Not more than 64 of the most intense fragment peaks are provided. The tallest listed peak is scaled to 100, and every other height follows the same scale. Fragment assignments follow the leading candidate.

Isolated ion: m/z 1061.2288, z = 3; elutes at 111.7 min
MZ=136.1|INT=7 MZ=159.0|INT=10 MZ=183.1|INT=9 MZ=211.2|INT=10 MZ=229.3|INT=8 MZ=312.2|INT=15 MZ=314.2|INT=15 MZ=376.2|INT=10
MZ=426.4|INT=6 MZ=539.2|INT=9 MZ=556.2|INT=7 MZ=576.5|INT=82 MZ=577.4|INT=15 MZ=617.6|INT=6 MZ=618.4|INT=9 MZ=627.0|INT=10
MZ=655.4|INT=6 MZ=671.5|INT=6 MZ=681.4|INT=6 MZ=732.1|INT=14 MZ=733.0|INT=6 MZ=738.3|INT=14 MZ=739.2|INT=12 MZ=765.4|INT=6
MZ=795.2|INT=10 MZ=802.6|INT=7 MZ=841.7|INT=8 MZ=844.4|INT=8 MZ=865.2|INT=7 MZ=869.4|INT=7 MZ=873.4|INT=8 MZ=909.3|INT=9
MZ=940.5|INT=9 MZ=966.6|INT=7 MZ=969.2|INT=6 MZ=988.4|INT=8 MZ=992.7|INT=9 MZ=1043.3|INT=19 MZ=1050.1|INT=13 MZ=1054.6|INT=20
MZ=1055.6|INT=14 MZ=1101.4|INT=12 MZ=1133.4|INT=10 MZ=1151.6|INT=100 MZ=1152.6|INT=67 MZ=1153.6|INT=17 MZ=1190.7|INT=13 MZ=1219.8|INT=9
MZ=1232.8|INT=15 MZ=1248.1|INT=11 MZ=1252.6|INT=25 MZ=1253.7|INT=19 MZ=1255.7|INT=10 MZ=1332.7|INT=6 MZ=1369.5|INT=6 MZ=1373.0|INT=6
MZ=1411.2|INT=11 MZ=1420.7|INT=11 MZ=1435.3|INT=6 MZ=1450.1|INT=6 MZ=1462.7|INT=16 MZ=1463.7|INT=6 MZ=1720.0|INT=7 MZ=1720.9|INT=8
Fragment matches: immonium Y 136.1; immonium W 159.0; b2-H2O 183.1; b3 314.2; b5 556.2; y9^2+ 576.5; y10^2+ 627.0; b6 655.4; y12^2+ 732.1; y6 844.4; b16^2+ 909.3; y7-NH3 940.5; y8 1054.6; y8 iso1 1055.6; y9 1151.6; y9 iso1 1152.6; a11 1190.7; y10 1252.6; y10 iso1 1253.7; b12 1332.7; y12 1462.7; y12 iso1 1463.7; b15 1720.0; b15 iso1 1720.9
Candidates:
- SLLLEVIELHANSWNPLTPPITQYYNR, fairly high, 90%
PTMs: none
Molecular formula: C147H225N37O42
Calculated monoisotopic mass: 3180.6608 Da
Share of listed intensity explained: 56%
Cleavages seen: 10 of 26
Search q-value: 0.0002
From protein: CBP80/20-dependent translation initiation factor (Ctif, Q6PEE2)
Location: 567-593
Organism: Mus musculus

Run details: In terms of species, the sample is from Mus musculus. For digestion, trypsin was used. Note that the data were acquired on Orbitrap Fusion Lumos with HCD fragmentation. Fragment m/z values are accurate only to about 0.5.